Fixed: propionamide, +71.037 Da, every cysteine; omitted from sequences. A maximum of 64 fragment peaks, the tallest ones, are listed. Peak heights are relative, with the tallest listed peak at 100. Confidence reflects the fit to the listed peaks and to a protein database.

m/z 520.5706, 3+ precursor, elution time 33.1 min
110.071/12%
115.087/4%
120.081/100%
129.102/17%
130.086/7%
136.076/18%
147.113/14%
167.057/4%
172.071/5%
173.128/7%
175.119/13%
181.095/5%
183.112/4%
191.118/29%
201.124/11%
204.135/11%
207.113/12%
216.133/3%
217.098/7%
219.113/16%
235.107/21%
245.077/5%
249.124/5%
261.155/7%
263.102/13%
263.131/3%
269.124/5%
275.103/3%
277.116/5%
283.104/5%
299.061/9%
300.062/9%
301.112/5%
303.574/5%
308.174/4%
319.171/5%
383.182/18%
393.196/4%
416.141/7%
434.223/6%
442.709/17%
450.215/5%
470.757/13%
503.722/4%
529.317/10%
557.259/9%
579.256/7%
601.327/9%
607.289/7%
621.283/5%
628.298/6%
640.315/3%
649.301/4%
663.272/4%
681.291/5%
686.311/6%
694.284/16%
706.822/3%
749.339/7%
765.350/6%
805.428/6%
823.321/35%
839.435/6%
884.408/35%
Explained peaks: 147.113: y1, 204.135: y2, 434.223: y4, 686.311: y6, 884.408: y8, 442.709: y8++, 649.301: y12++, 706.822: y13++, 263.102: b2, 129.102: y1-H2O, 130.086: y1-NH3, 235.107: a2, 283.104: internal ENG-H2O, 301.112: internal ENG, 416.141: internal DENG, 110.071: imm(H), 120.081: imm(F)
Best candidate: FDENGLPTHDTEGK [99%]
PTMs: none
Calculated monoisotopic mass: 1558.6900 Da
Mass error: +0.0 ppm
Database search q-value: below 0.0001
From protein: Cysteine--tRNA ligase, cytoplasmic (CARS1, A0AAF6DLF4)
Protein's organism: Bos taurus
Probably mixed in: AFEDEMSGR, 2+, precursor 521.22. Ions: 175.119: y1, 219.113: b2, 319.171: y3, 450.215: y4, 579.256: y5, 694.284: y6, 823.321: y7

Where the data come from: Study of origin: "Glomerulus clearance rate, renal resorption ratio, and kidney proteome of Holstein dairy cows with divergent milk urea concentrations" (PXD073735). This sample is of Bos taurus origin. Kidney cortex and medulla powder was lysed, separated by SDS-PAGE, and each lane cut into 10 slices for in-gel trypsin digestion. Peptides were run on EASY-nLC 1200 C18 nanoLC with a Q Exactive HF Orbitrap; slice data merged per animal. Sample details: strain: German Holstein; material: kidney cortex and medulla; medium: total mixed ration, 15% crude protein. enzyme=trypsin. Data were collected on Q Exactive HF.